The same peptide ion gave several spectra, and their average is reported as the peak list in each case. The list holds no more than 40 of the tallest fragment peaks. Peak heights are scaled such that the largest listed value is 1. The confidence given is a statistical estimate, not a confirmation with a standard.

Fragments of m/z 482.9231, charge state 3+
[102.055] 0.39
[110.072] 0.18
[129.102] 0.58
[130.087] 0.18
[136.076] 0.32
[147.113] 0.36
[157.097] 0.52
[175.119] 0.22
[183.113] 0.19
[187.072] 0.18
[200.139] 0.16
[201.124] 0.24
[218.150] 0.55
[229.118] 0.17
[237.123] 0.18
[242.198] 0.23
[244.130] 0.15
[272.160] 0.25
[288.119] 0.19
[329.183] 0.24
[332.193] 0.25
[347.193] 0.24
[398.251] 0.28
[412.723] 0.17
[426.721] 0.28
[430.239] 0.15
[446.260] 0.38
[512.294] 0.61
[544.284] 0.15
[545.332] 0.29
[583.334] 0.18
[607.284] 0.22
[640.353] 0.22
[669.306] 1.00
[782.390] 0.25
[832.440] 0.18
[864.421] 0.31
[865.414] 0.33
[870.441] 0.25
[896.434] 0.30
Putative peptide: RIQNAGTE(diox)VVEAK - 99%
PTMs: dioxidation on E8 | Formula: C59H103N19O23 | Calculated monoisotopic mass: 1445.7474 Da | Matched intensity: 45% | Protein match: Malate dehydrogenase (mdh, P61889) | Position in protein: 205-217 | Order not shown by the fragments: R1-Q3, T7-E8
Explained peaks: 102.055 immonium E, 129.102 y1-H2O, 130.087 y1-NH3, 147.113 y1, 200.139 y2-H2O, 201.124 y2-NH3, 218.150 y2, 242.198 a2, 329.183 y3-H2O, 347.193 y3, 398.251 b3, 446.260 y4, 512.294 b4, 545.332 y5, 583.334 b5, 640.353 b6

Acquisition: Organism of origin: Escherichia coli. Precursors were fragmented using HCD.